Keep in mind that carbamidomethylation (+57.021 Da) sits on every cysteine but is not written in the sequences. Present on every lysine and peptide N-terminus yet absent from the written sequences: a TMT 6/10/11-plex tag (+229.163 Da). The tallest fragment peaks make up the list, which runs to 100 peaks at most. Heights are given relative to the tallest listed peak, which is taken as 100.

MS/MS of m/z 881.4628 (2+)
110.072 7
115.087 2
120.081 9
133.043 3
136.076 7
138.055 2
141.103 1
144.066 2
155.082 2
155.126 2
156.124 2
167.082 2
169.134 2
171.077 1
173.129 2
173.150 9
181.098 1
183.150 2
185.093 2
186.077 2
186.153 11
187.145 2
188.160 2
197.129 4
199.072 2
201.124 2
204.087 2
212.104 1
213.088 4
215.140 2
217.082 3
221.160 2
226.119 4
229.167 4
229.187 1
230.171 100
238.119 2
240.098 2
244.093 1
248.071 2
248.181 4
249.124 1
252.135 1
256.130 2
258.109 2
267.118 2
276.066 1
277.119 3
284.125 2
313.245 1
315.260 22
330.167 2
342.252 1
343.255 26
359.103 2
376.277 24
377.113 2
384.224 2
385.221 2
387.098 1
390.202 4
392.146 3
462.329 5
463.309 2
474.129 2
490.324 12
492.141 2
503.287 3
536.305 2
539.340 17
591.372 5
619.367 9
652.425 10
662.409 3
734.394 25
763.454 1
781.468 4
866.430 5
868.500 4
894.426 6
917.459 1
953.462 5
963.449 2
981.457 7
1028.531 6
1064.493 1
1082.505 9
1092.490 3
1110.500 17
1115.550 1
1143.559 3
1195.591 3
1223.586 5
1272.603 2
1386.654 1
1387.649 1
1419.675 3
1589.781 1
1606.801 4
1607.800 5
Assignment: LFQ(+0.98)N(+0.98)CSELYK
ID confidence: 0.99
Elemental formula: C74[13C]8H126N14[15N]2O24S
Calculated monoisotopic mass: 1760.9061 Da
Share of listed intensity explained: 73%
Backbone bonds with an ion: 9 of 9
From protein: Transmembrane protein 87A (Tmem87a, Q8BXN9)
Position in protein: 124-133
Organism: Mus musculus
Ions assigned: y1 = 376.277, y2 = 539.340, y3 = 652.425, y4 = 781.468, y5 = 868.500, y6 = 1028.531, y7 = 1143.559, y8 = 1272.603, y9 = 1419.675, b1 = 343.255, b2 = 490.324, b3 = 619.367, b4 = 734.394, b5 = 894.426, b6 = 981.457, b7 = 1110.500, b8 = 1223.586, b9 = 1386.654, y4-H2O = 763.454, b6-H2O = 963.449, b7-H2O = 1092.490, a1 = 315.260, a2 = 462.329, a3 = 591.372, a5 = 866.430, a6 = 953.462, a7 = 1082.505, a8 = 1195.591, int SE-H2O = 199.072, int SE = 217.082, int CS = 248.071, int FQ(+0.98)-CO = 249.124, int N(+0.98)C = 276.066, int FQ(+0.98) = 277.119, int SEL = 330.167, int CSE-H2O = 359.103, int CSE = 377.113, int FQ(+0.98)N(+0.98) = 392.146, int Q(+0.98)N(+0.98)CS = 492.141, imm. F = 120.081, imm. C(cam) = 133.043, imm. Y = 136.076, tag ion = 230.171, b9+i = 1387.649

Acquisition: The sample originates from Mus musculus. Sample conditions: strain: C57BL/6J; material: pancreatic islets.